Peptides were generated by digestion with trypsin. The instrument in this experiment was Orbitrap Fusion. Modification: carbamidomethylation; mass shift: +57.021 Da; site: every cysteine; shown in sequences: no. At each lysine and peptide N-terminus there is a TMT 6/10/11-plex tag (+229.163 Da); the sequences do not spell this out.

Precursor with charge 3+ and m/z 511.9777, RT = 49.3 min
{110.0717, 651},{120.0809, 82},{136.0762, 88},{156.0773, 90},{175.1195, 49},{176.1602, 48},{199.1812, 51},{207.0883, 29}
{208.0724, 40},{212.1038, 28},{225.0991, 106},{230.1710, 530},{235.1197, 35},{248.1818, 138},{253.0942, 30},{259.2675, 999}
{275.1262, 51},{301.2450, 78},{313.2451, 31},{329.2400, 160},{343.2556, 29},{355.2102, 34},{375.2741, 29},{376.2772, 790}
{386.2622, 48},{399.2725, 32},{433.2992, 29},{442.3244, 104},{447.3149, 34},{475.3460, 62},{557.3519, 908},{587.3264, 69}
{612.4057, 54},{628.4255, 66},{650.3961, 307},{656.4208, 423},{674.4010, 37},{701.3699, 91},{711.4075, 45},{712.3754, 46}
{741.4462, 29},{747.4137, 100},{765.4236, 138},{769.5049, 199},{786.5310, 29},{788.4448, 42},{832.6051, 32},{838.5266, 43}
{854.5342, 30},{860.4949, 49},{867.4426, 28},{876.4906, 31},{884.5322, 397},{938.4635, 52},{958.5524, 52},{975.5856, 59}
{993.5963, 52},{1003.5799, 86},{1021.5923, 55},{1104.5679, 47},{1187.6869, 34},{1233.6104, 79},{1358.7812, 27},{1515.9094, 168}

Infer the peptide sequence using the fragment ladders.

The uncharged mass of the precursor at m/z 511.9777 (3+) is 1532.911 Da.

y ladder (C-terminus first), start = water + proton (19.018):
y1 376.2772: +357.2594 = K(+229.16)
y3 650.3961: +274.1189 = possibly H + H
y4 765.4236: +115.0275 = D
Gap from the last y ion to MH+: 768.49 = a stretch of undetermined residues

For the b series, read from the N-terminus and start from a proton (1.007):
b1 329.2400: +328.2327 = V with the terminal +229.16
b2 442.3244: +113.0844 = L/I
b3 557.3519: +115.0275 = D
b4 656.4208: +99.0689 = V
b5 769.5049: +113.0841 = L/I
b6 884.5322: +115.0273 = D
b7 1021.5923: +137.0601 = H
Spacing between the final b ion and MH+ minus water: 494.32 = possibly H + K(+229.16) (order not shown)

Across the two ladders, b 1021.5923 to the complement of y 376.2772: 137.06 = H

The matching peptide is VLDVLDHHK; 1532.908 Da is its calculated mass. The masses do not tell L from I, so that choice is not read from the ladders.

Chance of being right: 99%
Fragment annotation: 110.0717 is H immonium, 225.0991 is int(DH-CO), 230.1710 is cleaved tag, 253.0942 is int(DH), 275.1262 is int(HH), 301.2450 is a1, 329.2400 is b1, 376.2772 is y1, 442.3244 is b2, 557.3519 is b3, 628.4255 is a4, 650.3961 is y3, 656.4208 is b4, 747.4137 is y4-H2O, 765.4236 is y4, 769.5049 is b5, 860.4949 is y5-H2O, 884.5322 is b6, 993.5963 is a7, 1003.5799 is b7-H2O, 1021.5923 is b7, 1187.6869 is y8-H2O